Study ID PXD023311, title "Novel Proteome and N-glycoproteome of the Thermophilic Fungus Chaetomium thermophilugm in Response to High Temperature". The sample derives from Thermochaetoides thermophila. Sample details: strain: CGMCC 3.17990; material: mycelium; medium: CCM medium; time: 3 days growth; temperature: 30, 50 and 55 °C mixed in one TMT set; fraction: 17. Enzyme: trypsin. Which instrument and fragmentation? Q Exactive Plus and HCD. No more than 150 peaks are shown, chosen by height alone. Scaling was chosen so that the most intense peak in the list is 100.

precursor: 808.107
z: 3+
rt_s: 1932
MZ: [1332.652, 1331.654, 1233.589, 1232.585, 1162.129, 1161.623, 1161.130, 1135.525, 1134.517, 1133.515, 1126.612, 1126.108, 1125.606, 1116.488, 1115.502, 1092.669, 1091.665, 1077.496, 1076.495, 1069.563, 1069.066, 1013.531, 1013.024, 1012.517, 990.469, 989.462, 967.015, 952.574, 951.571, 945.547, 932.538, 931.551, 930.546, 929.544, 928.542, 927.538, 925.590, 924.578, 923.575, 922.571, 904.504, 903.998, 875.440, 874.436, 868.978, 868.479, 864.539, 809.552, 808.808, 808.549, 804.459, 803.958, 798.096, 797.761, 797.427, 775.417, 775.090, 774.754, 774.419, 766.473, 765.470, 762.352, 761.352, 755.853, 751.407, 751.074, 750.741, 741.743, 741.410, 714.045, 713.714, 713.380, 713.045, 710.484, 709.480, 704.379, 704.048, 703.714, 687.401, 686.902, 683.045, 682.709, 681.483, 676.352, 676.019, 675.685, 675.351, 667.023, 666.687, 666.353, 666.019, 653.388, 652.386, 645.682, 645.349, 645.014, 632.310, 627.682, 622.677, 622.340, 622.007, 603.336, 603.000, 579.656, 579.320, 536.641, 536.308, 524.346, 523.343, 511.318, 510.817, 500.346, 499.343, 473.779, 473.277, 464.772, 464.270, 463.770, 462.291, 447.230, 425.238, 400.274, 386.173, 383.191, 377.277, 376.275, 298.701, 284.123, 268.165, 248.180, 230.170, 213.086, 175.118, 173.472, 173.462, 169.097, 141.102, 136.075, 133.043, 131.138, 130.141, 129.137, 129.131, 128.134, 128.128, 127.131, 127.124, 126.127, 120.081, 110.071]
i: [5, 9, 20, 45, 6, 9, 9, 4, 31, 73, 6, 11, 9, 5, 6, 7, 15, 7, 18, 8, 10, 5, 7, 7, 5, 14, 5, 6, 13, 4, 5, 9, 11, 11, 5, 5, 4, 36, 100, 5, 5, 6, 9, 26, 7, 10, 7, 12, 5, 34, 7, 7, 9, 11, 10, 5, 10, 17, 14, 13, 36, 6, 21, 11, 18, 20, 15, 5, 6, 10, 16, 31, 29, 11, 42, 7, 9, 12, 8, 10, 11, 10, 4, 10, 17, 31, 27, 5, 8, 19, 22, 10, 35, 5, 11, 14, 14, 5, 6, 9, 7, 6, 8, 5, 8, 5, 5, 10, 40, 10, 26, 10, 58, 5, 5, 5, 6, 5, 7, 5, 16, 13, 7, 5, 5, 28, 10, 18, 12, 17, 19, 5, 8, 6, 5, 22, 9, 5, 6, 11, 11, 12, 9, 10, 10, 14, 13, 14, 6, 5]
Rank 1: (+229.16)-GIVPLVDPAVVGSDIENANSAR
Posterior probability: 99%
Modified residues: a TMT 6/10/11-plex tag on the N-terminus
Chemical formula: C102[13C]4H177N28[15N]O35
Backbone bonds with an ion: 14 of 21
Precursor neutral mass: 2421.299 Da
Explained peaks:
tag reporter 126.127
tag reporter 127.124
tag reporter 127.131
tag reporter 128.128
tag reporter 128.134
tag reporter 129.131
tag reporter 129.137
tag reporter 130.141
tag reporter 131.138
y1 175.118
tag ion 230.170
int. PAV 268.165
int. DPA 284.123
int. VDPA 383.191
b2 400.274
int. PLVD 425.238
y4 447.230
b3 499.343
b3 isotope 500.346
y6 632.310
a5 681.483
b5 709.480
b5 isotope 710.484
y7 761.352
y7 isotope 762.352
y8 874.436
y8 isotope 875.440
b7 923.575
b7 isotope 924.578
b7 2nd isotope 925.590
y9 989.462
y9 isotope 990.469
y10 1076.495
y10 isotope 1077.496
b9 1091.665
b9 isotope 1092.669
y11-H2O 1115.502
y11-NH3 1116.488
y11 1133.515
y11 isotope 1134.517
y11 2nd isotope 1135.525
y12 1232.585
y12 isotope 1233.589
y13 1331.654
y13 isotope 1332.652